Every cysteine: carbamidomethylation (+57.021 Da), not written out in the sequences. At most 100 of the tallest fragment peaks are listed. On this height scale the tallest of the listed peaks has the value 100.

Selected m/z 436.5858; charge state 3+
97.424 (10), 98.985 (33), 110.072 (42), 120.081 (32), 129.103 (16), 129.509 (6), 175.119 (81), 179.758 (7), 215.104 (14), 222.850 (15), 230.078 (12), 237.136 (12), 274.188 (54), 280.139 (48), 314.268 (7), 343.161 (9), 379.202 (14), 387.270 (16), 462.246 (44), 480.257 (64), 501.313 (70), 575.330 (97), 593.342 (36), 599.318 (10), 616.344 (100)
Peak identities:
616.344  y5
575.330  b6-18
175.119  y1
501.313  y4
480.257  b5
274.188  y2
280.139  b3
462.246  b5-18
110.072  immonium H
593.342  b6
387.270  y3
215.104  internal-VD
379.202  b4
237.136  internal-HV
230.078  internal-DN
599.318  y5-17
343.161  internal-DNL
Likeliest peptide: AAHVTIVDNLVR [99%]
Monoisotopic mass: 1306.7357 Da
Explained intensity: 85%
Cleavages seen: 9 of 11
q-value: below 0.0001
Species: Nitrososphaera viennensis
Precursor neutral mass: 1306.736 Da
Order taken from the database: A1-H3

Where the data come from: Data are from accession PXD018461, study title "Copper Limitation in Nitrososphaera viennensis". organism=Nitrososphaera viennensis EN76. Conditions of this sample: strain: EN76; material: cells; treatment: copper limitation (TETA chelator); time: 13 days; extract: TRIzol protein extract. Digestion enzyme: trypsin. Measurements were performed with Q Exactive Plus as the instrument. Fragments with a clear isotope pattern were recalculated as singly charged ions.